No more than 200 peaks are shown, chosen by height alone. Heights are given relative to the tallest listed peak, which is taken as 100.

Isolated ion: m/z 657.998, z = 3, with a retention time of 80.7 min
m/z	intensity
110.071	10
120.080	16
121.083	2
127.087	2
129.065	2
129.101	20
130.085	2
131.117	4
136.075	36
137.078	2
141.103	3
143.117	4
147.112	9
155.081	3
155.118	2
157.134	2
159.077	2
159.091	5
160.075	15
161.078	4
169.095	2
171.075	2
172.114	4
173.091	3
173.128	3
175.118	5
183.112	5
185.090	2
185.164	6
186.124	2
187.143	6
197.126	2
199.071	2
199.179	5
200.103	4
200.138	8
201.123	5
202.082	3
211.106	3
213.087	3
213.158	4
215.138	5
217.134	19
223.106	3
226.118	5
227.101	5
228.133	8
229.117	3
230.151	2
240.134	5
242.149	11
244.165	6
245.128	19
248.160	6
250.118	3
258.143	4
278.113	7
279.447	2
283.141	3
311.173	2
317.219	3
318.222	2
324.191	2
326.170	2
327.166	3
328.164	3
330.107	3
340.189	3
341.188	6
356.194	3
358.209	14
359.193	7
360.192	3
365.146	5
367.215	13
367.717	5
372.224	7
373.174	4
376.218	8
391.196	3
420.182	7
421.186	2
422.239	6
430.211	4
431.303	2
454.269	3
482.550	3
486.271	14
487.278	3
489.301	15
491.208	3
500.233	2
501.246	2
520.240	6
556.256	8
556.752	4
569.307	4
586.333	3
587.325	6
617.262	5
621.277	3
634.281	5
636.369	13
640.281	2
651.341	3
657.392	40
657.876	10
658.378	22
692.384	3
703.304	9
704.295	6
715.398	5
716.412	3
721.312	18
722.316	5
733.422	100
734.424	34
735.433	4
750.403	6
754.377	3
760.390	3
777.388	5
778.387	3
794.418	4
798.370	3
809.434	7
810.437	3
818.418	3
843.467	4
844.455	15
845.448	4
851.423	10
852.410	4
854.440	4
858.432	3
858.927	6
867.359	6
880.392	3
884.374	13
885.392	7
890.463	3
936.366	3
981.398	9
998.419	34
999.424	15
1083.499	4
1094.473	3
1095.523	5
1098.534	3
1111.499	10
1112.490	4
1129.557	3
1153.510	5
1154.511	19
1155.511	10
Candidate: KEDFNSYNLQPFLQTK
Match confidence: 99%
Alternative assignments: none close
Formula: C90H134N22O28; Theoretical neutral mass: 1970.9738 Da; Bond coverage: 14 of 15; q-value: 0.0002; Measured neutral mass: 1970.972 Da; Order not shown by the fragments: K1-E2
Peak labels: y6 733.422, Y immonium 136.075, y6 isotope 734.424, b8 998.419, y1-H2O 129.101, int. PF-CO 217.134, int. PF 245.128, b6 721.312, F immonium 120.080, b8 isotope 999.424, y7-NH3 844.455, y4 489.301, y3-H2O 358.209, int. LQPF 486.271, b7 884.374, y6++ 367.215, y5 636.369, int. LQ 242.149, b9 1111.499, b6-H2O 703.304, b8-NH3 981.398, y1 147.112, int. NL 228.133, b9++ 556.256, int. NL-CO 200.138, y3 376.218, y3-NH3 359.193, int. YN 278.113, y7-H2O++ 422.239, b4 520.240, y2 248.160, int. NSY 365.146, b6 isotope 722.316, b5 634.281, b2-H2O 240.134, y6++ isotope 367.717, int. QP 226.118, b3 373.174, b2 258.143, y7-H2O 843.467, y6 2nd isotope 735.433, int. NS 202.082, b9-NH3 1094.473, int. YNL 391.196, int. LQPF isotope 487.278, int. YN-CO 250.118, int. NLQ 356.194, y1-NH3 130.085, a2 230.151, Y immonium isotope 137.078, F immonium isotope 121.083

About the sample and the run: Sample origin: Arabidopsis thaliana. Two-week-old PRR9:PRR9-GFP seedlings, 5 h blue light; GFP-Trap immunoprecipitation, on-bead trypsin digestion; 20 cm EASY-Spray C18 nanoLC, 75 min gradient; Orbitrap Fusion Lumos DDA with HCD; Proteome Discoverer 2.4 with phosphorylation as variable modification. Recorded for this sample: genotype: PRR9:PRR9-GFP transgenic; material: seedlings; treatment: blue light 40 µmol m-2 s-1; time: 5 h blue light from ZT0 (ZT5); medium: MS medium with 3% sucrose; extract: GFP-Trap immunoprecipitation of PRR9-GFP, on-bead trypsin digest. Enzyme used for proteolysis: trypsin. Data were collected with HCD fragmentation on Orbitrap Fusion Lumos.